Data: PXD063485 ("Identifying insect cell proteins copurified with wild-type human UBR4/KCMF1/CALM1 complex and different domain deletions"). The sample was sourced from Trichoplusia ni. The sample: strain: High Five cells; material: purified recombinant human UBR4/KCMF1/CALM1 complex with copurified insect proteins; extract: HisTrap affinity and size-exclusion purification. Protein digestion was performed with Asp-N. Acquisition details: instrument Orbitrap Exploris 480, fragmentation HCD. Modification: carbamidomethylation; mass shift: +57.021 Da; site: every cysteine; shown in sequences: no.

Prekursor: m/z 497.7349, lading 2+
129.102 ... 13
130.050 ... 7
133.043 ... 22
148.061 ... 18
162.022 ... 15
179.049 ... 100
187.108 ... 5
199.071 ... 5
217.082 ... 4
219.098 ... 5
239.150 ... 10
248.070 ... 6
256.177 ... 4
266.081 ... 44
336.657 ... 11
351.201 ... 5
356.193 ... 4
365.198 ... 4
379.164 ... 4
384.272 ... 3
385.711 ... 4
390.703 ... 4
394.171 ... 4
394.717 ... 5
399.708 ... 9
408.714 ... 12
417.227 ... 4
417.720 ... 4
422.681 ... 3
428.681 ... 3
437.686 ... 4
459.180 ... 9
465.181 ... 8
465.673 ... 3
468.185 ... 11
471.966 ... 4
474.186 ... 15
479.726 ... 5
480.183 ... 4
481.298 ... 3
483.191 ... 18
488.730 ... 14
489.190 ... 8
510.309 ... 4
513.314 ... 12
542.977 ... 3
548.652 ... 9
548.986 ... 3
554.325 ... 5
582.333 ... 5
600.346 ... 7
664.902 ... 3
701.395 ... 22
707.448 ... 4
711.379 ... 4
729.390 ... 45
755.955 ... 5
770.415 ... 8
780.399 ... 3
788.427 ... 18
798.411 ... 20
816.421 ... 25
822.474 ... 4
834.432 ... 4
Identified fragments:
133.043	C(cam) immonium
179.049	y1
199.071	int(ES-H2O)
217.082	int(ES)
239.150	b2-NH3
248.070	y2-H2O
256.177	b2
266.081	y2
356.193	b6-H2O^2
365.198	b6^2
384.272	b3
399.708	b7-H2O^2
408.714	b7^2
488.730	precursor-H2O^2
513.314	b4
582.333	b5-H2O
600.346	b5
701.395	a6
711.379	b6-H2O
729.390	b6
788.427	a7
798.411	b7-H2O
816.421	b7
Sequence: VRKESESC
Reliability: confident, 99%
Modifications: only the fixed ones
Elemental formula: C38H67N13O16S
Calculated monoisotopic mass: 993.4549 Da
Precursor mass error: +0.3 ppm
Cleavages seen: 6 of 7
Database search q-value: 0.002
Residues whose order the peaks leave open: V1-R2